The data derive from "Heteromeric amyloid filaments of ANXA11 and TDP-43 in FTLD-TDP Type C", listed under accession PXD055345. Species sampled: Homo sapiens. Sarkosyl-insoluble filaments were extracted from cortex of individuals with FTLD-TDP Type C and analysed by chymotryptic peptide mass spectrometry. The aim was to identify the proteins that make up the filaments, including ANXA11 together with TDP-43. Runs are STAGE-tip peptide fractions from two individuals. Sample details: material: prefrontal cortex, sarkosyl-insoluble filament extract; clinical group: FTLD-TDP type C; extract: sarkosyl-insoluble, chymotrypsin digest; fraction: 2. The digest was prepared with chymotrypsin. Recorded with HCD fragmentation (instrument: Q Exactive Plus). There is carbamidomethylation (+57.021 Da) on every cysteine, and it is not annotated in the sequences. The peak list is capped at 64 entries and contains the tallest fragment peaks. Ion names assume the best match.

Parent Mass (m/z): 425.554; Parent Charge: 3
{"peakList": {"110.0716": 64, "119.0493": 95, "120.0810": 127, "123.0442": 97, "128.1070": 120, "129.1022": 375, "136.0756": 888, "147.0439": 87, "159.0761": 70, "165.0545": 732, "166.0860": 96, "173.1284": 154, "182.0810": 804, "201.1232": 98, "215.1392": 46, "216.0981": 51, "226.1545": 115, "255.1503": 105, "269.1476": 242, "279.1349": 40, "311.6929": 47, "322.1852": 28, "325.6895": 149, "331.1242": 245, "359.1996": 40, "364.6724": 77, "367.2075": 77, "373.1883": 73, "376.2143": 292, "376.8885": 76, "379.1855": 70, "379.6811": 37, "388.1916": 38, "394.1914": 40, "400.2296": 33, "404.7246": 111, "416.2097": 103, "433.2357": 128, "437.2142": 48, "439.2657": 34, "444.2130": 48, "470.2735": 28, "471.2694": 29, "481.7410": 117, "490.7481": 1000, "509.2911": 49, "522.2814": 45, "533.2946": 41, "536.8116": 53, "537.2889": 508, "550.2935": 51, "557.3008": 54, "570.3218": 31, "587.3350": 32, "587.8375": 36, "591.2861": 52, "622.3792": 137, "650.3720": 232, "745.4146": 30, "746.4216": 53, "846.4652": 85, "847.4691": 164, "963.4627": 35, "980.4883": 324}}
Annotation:
* 182.0810 = y1 +Y
* 400.2296 = b4
* 537.2889 = b5 +H
* 269.1476 = b5^2
* 650.3720 = b6 +I
* 325.6895 = b6^2
* 376.2143 = b7^2 +T
* 404.7246 = b8^2 +G
* 433.2357 = b9^2 +G
* 980.4883 = b10 +D
* 490.7481 = b10^2
* 120.0810 = b2-NH3^2
* 367.2075 = b7-H2O^2
* 963.4627 = b10-NH3
* 509.2911 = a5
* 622.3792 = a6
* 159.0761 = internal TG
* 215.1392 = internal IT
* 216.0981 = internal TGG
* 331.1242 = internal TGGD
* 110.0716 = imm(H)
* 136.0756 = imm(Y)
Best candidate: RVGSHITGGDIY
Confidence in the match: 0.99
Mods: none
Elemental formula: C55H87N17O18
Explained intensity: 60%
Bond coverage: 8 of 11
Observed mass: 1273.640 Da